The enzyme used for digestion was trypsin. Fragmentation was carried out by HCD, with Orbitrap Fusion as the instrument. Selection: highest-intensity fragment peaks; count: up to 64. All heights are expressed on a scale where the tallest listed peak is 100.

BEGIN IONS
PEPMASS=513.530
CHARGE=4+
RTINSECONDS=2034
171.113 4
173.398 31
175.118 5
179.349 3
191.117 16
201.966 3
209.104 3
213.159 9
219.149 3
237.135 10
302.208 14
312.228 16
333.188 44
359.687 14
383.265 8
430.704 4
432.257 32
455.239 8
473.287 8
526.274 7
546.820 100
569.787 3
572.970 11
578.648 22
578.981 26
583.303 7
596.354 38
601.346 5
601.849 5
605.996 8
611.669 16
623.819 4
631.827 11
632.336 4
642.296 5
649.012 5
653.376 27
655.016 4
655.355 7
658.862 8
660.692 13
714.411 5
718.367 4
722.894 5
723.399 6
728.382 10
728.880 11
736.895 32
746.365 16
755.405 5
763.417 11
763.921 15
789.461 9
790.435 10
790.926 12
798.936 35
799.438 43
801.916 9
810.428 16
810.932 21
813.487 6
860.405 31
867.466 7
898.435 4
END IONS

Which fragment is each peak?
y1 +R 175.118, y3 +GT 333.188, y4 +V 432.257, y7 +PIF 789.461, y8++ +R 473.287, y9++ +F 546.820, y10++ +V 596.354, y11++ +N 653.376, y13++ +GY 763.417, y14++ +A 798.936, y15++ +H 867.466, y15+++ 578.648, y16+++ +V 611.669, y17+++ +F 660.692, b4 455.239, b5 +A 526.274, b6 +G 583.303, b7 +Y 746.365, b8 +N 860.405, b8++ 430.704, b11++ +VFR 631.827, b13++ +PI 736.895, b14++ +F 810.428, b13-NH3++ 728.382, b14-NH3++ 801.916, a2 191.117, a7 718.367, int(HA) 209.104, int(VH) 237.135, y15+++ M+1 578.981, b13-NH3++ M+1 728.880, y13++ M+1 763.921, y14++ M+1 799.438, b14++ M+1 810.932

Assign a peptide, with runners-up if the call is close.
AFVHAGYNVFRPIFVGTR 0.99

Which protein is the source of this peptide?
Molybdate ABC transporter periplasmic substrate-binding protein (FEAC_29540, A0A0D8FQA8), residues 283 to 300.